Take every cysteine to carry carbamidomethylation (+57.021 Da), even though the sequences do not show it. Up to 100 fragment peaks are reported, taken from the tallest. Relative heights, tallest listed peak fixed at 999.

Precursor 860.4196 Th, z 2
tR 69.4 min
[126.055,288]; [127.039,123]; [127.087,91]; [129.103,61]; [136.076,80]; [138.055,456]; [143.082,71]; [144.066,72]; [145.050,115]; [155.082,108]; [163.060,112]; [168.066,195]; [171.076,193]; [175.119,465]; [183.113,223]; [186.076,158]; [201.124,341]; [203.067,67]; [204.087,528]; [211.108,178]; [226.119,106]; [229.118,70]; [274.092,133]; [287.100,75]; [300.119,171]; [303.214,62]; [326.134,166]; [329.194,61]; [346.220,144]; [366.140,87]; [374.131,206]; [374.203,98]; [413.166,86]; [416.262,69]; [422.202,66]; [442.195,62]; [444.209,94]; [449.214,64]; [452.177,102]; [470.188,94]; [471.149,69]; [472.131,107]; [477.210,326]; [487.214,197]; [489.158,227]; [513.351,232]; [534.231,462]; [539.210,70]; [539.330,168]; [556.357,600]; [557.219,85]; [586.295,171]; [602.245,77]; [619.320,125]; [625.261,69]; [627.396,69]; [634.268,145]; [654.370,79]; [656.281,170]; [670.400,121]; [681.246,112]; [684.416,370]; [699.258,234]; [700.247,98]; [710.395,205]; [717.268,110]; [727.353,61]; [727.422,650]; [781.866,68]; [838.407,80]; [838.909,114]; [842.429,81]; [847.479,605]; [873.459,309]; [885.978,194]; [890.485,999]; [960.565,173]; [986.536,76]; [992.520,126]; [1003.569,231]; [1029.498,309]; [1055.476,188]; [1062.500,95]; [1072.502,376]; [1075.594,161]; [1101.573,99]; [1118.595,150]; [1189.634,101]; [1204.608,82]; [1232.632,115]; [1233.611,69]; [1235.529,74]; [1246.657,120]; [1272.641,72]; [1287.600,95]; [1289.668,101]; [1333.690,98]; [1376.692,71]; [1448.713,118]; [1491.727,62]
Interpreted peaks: 175.119: y(1), 346.220: y(2), 556.357: y(4), 670.400: y(5), 727.422: y(6), 890.485: y(7), 1003.569: y(8), 1118.595: y(9), 1232.632: y(10), 1289.668: y(11), 1376.692: y(12), 1491.727: y(13), 229.118: b(2), 602.245: b(6), 717.268: b(7), 329.194: y(2)-NH3, 539.330: y(4)-NH3, 710.395: y(6)-NH3, 873.459: y(7)-NH3, 986.536: y(8)-NH3, 1101.573: y(9)-NH3, 1272.641: y(11)-NH3, 211.108: b(2)-H2O, 326.134: b(3)-H2O, 413.166: b(4)-H2O, 470.188: b(5)-H2O, 699.258: b(7)-H2O, 700.247: b(7)-NH3, 201.124: a(2), 287.100: internal-GND, 374.131: internal-DSGN, 136.076: Imm-Y
What it could be:
* EVDSGNDIYGNPIK(+43.01)R | fairly confident, 90%
Modifications: carbamylation on K14 | Monoisotopic mass: 1718.8224 Da | Precursor mass error: +1.3 ppm | Matched intensity: 38% | Backbone bonds with an ion: 12 of 14 | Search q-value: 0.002 | Protein: Metalloproteinase inhibitor 2 (TIMP2, P16035) | Residues: 54-68 | Protein's organism: Homo sapiens | Measured neutral mass: 1718.825 Da | Stretches of unproven order: E1-V2, P12-I13

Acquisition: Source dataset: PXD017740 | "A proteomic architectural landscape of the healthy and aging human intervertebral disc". The sample under study is from Homo sapiens. Conditions of this sample: material: intervertebral disc; extract: 4M guanidine hydrochloride extract, tryptic peptides; fraction: high pH reversed-phase fraction 2. The peptides result from digestion with trypsin. Fragment spectra were generated by HCD and measured on Orbitrap Fusion Lumos.